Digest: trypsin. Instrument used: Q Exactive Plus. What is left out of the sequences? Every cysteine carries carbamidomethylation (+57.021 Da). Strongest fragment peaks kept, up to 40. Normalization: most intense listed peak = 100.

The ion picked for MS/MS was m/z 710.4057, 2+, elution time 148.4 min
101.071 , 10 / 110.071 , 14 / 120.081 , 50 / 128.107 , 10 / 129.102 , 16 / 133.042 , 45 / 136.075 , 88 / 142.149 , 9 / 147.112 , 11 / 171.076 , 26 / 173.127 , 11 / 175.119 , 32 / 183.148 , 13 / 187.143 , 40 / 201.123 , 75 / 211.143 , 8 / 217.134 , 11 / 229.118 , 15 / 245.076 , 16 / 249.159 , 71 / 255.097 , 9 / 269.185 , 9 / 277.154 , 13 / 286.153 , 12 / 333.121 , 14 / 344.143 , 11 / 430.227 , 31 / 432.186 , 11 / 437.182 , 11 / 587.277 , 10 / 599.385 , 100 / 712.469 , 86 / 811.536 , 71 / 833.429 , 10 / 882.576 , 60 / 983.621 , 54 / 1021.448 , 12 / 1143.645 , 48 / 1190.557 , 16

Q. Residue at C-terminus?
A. R, that is, arginine.

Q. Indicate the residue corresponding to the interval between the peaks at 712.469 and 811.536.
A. The interval measures 99.067 and matches valine (V), residue mass 99.068.

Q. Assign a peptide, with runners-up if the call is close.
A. YLCTAVLPLLTR (99%)

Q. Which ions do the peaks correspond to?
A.
  599.39 y5
  136.08 immonium Y
  712.47 y6
  249.16 a2
  811.54 y7
  882.58 y8
  983.62 y9
  1143.65 y10
  133.04 immonium C(cam)
  175.12 y1
  333.12 int(CTA)
  183.15 int(LP-CO)
  277.15 b2
  437.18 b3
  432.19 int(CTAV)
  211.14 int(LP)

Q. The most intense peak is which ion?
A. You are looking at y5 at m/z 599.385, which corresponds to the last 5 residues (PLLTR), charge 1+.

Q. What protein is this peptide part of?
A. Ryanodine receptor 2 (Ryr2, E9Q401), residues 2518 to 2529.

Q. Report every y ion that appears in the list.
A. y1, y5, y6, y7, y8, y9 and y10.

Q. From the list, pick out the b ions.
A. b2 and b3.